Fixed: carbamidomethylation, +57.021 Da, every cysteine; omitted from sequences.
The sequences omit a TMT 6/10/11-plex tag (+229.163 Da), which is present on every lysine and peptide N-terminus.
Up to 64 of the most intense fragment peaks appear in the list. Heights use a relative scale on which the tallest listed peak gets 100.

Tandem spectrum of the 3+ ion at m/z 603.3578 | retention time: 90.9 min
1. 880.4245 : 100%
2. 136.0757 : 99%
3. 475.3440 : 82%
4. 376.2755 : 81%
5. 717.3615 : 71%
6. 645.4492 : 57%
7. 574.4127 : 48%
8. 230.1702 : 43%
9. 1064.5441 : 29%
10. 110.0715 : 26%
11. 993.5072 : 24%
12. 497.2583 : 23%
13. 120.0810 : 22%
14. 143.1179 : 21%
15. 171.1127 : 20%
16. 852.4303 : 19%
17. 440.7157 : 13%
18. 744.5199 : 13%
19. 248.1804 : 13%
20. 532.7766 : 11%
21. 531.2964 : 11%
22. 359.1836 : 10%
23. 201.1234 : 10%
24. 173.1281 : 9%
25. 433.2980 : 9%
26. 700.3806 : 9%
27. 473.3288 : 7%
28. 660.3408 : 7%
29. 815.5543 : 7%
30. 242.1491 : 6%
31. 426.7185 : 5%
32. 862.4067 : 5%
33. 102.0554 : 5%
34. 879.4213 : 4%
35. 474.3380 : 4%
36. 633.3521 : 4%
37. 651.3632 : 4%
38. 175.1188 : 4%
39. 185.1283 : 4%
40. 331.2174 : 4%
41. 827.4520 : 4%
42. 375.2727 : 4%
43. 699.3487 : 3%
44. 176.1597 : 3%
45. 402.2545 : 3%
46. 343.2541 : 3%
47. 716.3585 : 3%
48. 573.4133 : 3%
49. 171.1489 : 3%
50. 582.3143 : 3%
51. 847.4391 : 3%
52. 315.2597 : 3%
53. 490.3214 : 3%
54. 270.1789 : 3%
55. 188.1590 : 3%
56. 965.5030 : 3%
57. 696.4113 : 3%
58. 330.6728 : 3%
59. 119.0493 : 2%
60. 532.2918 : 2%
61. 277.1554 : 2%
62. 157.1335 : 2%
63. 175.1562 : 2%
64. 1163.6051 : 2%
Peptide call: TAEEGYLAVAVVK
P(correct): 99%
Next best: -
Mods: only the fixed ones | Formula: C77[13C]8H140N16[15N]2O24 | Theoretical neutral mass: 1807.0497 Da | Precursor error: +1.0 ppm | Share of listed intensity explained: 76% | Cleavages seen: 12 of 12 | Termini: one end was not made by the enzyme | Order not shown by the fragments: none
Peak identities:
1. 880.4245 : 100% (b6)
2. 136.0757 : 99% (Y immonium)
3. 475.3440 : 82% (y2)
4. 376.2755 : 81% (y1)
5. 717.3615 : 71% (b5)
6. 645.4492 : 57% (y4)
7. 574.4127 : 48% (y3)
8. 230.1702 : 43% (whole tag)
9. 1064.5441 : 29% (b8)
10. 110.0715 : 26% (unassigned)
11. 993.5072 : 24% (b7)
12. 497.2583 : 23% (unassigned)
13. 120.0810 : 22% (unassigned)
14. 143.1179 : 21% (internal AV-CO)
15. 171.1127 : 20% (internal AV)
16. 852.4303 : 19% (a6)
17. 440.7157 : 13% (unassigned)
18. 744.5199 : 13% (y5)
19. 248.1804 : 13% (unassigned)
20. 532.7766 : 11% (unassigned)
21. 531.2964 : 11% (b3)
22. 359.1836 : 10% (unassigned)
23. 201.1234 : 10% (unassigned)
24. 173.1281 : 9% (unassigned)
25. 433.2980 : 9% (unassigned)
26. 700.3806 : 9% (unassigned)
27. 473.3288 : 7% (unassigned)
28. 660.3408 : 7% (b4)
29. 815.5543 : 7% (y6)
30. 242.1491 : 6% (internal AVA)
31. 426.7185 : 5% (unassigned)
32. 862.4067 : 5% (b6-H2O)
33. 102.0554 : 5% (E immonium)
34. 879.4213 : 4% (unassigned)
35. 474.3380 : 4% (unassigned)
36. 633.3521 : 4% (unassigned)
37. 651.3632 : 4% (unassigned)
38. 175.1188 : 4% (unassigned)
39. 185.1283 : 4% (internal LA)
40. 331.2174 : 4% (b1)
41. 827.4520 : 4% (unassigned)
42. 375.2727 : 4% (unassigned)
43. 699.3487 : 3% (b5-H2O)
44. 176.1597 : 3% (unassigned)
45. 402.2545 : 3% (b2)
46. 343.2541 : 3% (unassigned)
47. 716.3585 : 3% (unassigned)
48. 573.4133 : 3% (unassigned)
49. 171.1489 : 3% (unassigned)
50. 582.3143 : 3% (unassigned)
51. 847.4391 : 3% (unassigned)
52. 315.2597 : 3% (unassigned)
53. 490.3214 : 3% (unassigned)
54. 270.1789 : 3% (internal VAV)
55. 188.1590 : 3% (unassigned)
56. 965.5030 : 3% (unassigned)
57. 696.4113 : 3% (unassigned)
58. 330.6728 : 3% (unassigned)
59. 119.0493 : 2% (unassigned)
60. 532.2918 : 2% (unassigned)
61. 277.1554 : 2% (internal YL)
62. 157.1335 : 2% (internal LA-CO)
63. 175.1562 : 2% (unassigned)
64. 1163.6051 : 2% (b9)

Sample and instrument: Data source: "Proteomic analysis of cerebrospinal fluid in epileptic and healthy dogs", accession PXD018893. Sample from Canis lupus familiaris. Conditions of this sample: material: cerebrospinal fluid. The digestion used trypsin. The spectra were recorded on Q Exactive Plus.